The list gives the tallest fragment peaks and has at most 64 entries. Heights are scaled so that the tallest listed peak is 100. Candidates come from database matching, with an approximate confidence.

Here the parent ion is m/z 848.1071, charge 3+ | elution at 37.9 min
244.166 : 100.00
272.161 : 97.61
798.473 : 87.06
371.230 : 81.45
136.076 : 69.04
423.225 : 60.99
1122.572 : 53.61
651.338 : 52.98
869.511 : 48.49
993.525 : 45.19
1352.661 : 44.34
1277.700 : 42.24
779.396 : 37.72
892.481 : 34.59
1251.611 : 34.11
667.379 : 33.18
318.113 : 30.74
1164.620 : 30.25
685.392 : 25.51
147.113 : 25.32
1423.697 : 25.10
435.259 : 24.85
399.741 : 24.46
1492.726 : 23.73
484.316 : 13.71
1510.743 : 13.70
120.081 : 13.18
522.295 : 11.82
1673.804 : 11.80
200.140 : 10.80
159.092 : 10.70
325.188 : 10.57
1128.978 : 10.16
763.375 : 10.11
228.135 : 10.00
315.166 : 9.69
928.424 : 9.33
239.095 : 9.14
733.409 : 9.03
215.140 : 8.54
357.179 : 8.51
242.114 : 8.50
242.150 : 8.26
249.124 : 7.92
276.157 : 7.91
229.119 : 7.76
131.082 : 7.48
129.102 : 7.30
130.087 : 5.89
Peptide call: (+57.02)-TLVLSNLAYSATEETLQEVFEK (prob. 55%); or none of these (prob. 45%)
Measured neutral mass: 2541.299 Da
Matched peaks:
244.166 : 100.00 [a2+]
272.161 : 97.61 [b2+]
798.473 : 87.06 [b7+]
371.230 : 81.45 [b3+]
136.076 : 69.04 [Imm-Y]
423.225 : 60.99 [y3+]
1122.572 : 53.61 [y9+]
651.338 : 52.98 [y5+]
869.511 : 48.49 [b8+]
993.525 : 45.19 [y8+]
1352.661 : 44.34 [y11+]
1277.700 : 42.24 [unassigned]
779.396 : 37.72 [y6+]
892.481 : 34.59 [y7+]
1251.611 : 34.11 [y10+]
667.379 : 33.18 [b6-H2O+]
318.113 : 30.74 [unassigned]
1164.620 : 30.25 [unassigned]
685.392 : 25.51 [b6+]
147.113 : 25.32 [y1+]
1423.697 : 25.10 [y12+]
435.259 : 24.85 [unassigned]
399.741 : 24.46 [unassigned]
1492.726 : 23.73 [y13-H2O+]
484.316 : 13.71 [b4+]
1510.743 : 13.70 [y13+]
120.081 : 13.18 [Imm-F]
522.295 : 11.82 [y4+]
1673.804 : 11.80 [y14+]
200.140 : 10.80 [int NL-CO]
159.092 : 10.70 [unassigned]
325.188 : 10.57 [unassigned]
1128.978 : 10.16 [unassigned]
763.375 : 10.11 [unassigned]
228.135 : 10.00 [int NL]
315.166 : 9.69 [int LSN]
928.424 : 9.33 [unassigned]
239.095 : 9.14 [unassigned]
733.409 : 9.03 [unassigned]
215.140 : 8.54 [int TL]
357.179 : 8.51 [int QEV]
242.114 : 8.50 [unassigned]
242.150 : 8.26 [int LQ]
249.124 : 7.92 [unassigned]
276.157 : 7.91 [y2+]
229.119 : 7.76 [int EV]
131.082 : 7.48 [a1+]
129.102 : 7.30 [y1-H2O+]
130.087 : 5.89 [y1-NH3+]

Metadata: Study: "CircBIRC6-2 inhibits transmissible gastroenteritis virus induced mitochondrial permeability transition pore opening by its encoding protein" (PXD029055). Sample source (organism): Sus scrofa domesticus. Recorded for this sample: strain: IPEC-J2; material: cells; genotype: overexpression of Flag-BIRC6-236aa; treatment: TGEV infection; dose: 1 MOI; time: 12 h after infection; extract: IgG control immunoprecipitate. The protein sample was treated with trypsin for digestion. Mass spectrometer: Orbitrap Fusion Lumos. Fragmentation method: HCD.